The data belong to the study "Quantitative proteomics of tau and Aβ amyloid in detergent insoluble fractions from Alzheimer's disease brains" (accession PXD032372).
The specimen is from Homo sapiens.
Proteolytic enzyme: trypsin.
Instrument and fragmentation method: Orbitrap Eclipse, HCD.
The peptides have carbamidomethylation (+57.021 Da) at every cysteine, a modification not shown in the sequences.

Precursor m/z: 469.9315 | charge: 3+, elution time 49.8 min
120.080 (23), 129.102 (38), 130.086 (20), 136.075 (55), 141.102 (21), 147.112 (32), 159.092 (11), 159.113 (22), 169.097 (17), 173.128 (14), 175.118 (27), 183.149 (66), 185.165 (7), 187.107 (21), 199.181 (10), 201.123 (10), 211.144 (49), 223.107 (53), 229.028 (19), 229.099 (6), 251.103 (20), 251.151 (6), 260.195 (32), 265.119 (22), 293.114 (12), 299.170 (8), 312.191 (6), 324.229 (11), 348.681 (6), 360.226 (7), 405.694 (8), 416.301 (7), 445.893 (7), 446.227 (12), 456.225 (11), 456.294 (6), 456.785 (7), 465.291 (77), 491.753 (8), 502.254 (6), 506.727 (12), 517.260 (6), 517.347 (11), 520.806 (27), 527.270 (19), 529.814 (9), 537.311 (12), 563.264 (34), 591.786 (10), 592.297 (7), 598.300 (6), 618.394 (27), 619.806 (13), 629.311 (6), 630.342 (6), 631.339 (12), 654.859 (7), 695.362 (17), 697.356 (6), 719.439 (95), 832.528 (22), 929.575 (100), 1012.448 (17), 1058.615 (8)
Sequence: VSYEPITTTLKR - 99%
PTMs: none; Monoisotopic mass: 1406.7769 Da; Precursor mass error: -3.0 ppm; Intensity explained: 61%; Bond coverage: 10 of 11; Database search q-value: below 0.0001
Assigned peaks:
mz,ion
929.575,y8+
719.439,y6+
465.291,y8++
183.149,int. PI-CO
136.075,immonium Y
223.107,int. SY-CO
211.144,int. PI
618.394,y5+
520.806,y9-H2O++
175.118,y1+
265.119,int. YE-CO
159.113,a2+
832.528,y7+
187.107,b2+
251.103,int. SY
169.097,b2-H2O+
293.114,int. YE
517.347,y4+
529.814,y9++
1058.615,y9+
416.301,y3+
654.859,y11++
360.226,y6++
456.785,y8-NH3++
312.191,int. PIT
456.294,y8-H2O++